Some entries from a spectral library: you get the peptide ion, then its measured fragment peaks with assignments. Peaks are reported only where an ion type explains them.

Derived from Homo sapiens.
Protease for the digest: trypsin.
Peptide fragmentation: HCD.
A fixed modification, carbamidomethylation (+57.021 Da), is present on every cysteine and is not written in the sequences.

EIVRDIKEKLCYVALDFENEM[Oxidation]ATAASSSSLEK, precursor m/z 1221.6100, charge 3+
102.056,17.2 = a1
120.081,97.8 = F immonium
129.102,100.0 = y1-18
130.086,20.2 = y1-17
136.076,67.5 = Y immonium
147.113,25.1 = y1
157.133,15.6 = AL-28 internal
185.130,12.2 = AL internal
215.139,23.0 = a2
258.144,20.5 = y2-18
274.121,16.5 = LC internal
276.157,12.1 = y2
296.106,18.8 = CY-28 internal
324.101,21.0 = CY internal
423.170,18.5 = CYV internal
498.303,16.1 = b4
563.301,13.6 = y5
613.331,62.1 = b5
650.331,19.4 = y6
692.882,13.8 = b11^2
726.410,22.0 = b6
737.366,25.6 = y7
774.410,39.5 = b12^2
808.400,50.5 = y8
823.942,52.5 = b13^2
854.507,66.8 = b7
859.464,15.5 = b14^2
879.443,54.8 = y9
916.011,18.5 = b15^2
980.497,21.6 = y10
983.540,21.2 = b8
1051.522,53.6 = y11
ID confidence: 90%

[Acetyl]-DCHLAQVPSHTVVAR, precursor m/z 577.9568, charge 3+
101.070,5.3 = Q immonium
110.071,49.7 = H immonium
175.119,7.9 = y1
200.103,14.5 = AQ internal
223.155,3.8 = HL-28 internal
251.150,8.1 = HL internal
290.081,4.1 = a2
298.096,3.6 = CH internal
299.173,3.6 = AQV internal
313.186,10.6 = LAQ internal
318.076,4.8 = b2
332.697,10.6 = y6-18^2
341.703,20.5 = y6^2
345.222,5.3 = y3
376.213,4.2 = y7-18^2
384.160,8.6 = b6^2
385.220,7.1 = y7^2
424.740,11.5 = y8-18^2
427.135,3.8 = a3
433.745,61.7 = y8^2
437.124,7.9 = b3-18
444.293,21.5 = y4
455.133,29.8 = b3
472.269,22.9 = y13^3
483.280,8.2 = y9^2
525.610,19.6 = y14^3
540.224,5.0 = a4
545.340,51.9 = y5
547.309,4.9 = y10^2
550.210,3.5 = b4-18
568.216,20.3 = b4
571.954,46.6 = precursor-18^3
582.827,30.1 = y11^2
594.269,4.4 = b10^2
621.245,4.1 = b5-18
635.788,3.6 = b11-18^2
639.256,23.5 = b5
639.368,19.0 = y12^2
682.398,15.0 = y6
707.899,19.0 = y13^2
749.297,8.2 = b6-18
767.312,43.6 = b6
769.430,22.3 = y7
848.466,9.8 = y8-18
866.483,100.0 = y8
965.554,6.6 = y9
1032.451,3.5 = b9-18
1164.645,4.1 = y11
ID confidence: 99%

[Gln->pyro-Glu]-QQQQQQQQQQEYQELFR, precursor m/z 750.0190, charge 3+
101.072,53.0 = Q immonium
120.081,45.4 = F immonium
136.076,29.2 = Y immonium
175.119,48.6 = y1
212.103,18.0 = a2
222.088,8.0 = b2-18
240.098,92.5 = b2
257.124,69.5 = QQ internal
258.107,8.5 = QE internal
322.189,39.1 = y2
351.129,21.8 = b3-17
368.157,100.0 = b3
385.183,34.1 = QQQ internal
435.271,25.3 = y3
479.189,22.0 = b4-17
496.217,48.0 = b4
513.244,16.8 = QQQQ internal
564.314,27.4 = y4
607.246,17.6 = b5-17
612.290,5.9 = y9-17^2
624.272,38.3 = b5
676.325,7.1 = y10-17^2
692.366,34.5 = y5
752.328,18.3 = b6
803.883,6.6 = y12-18^2
855.439,53.3 = y6
966.481,6.0 = y7-18
984.479,50.1 = y7
1095.508,7.6 = y8-17
1112.540,28.1 = y8
1240.582,7.8 = y9
ID confidence: 99%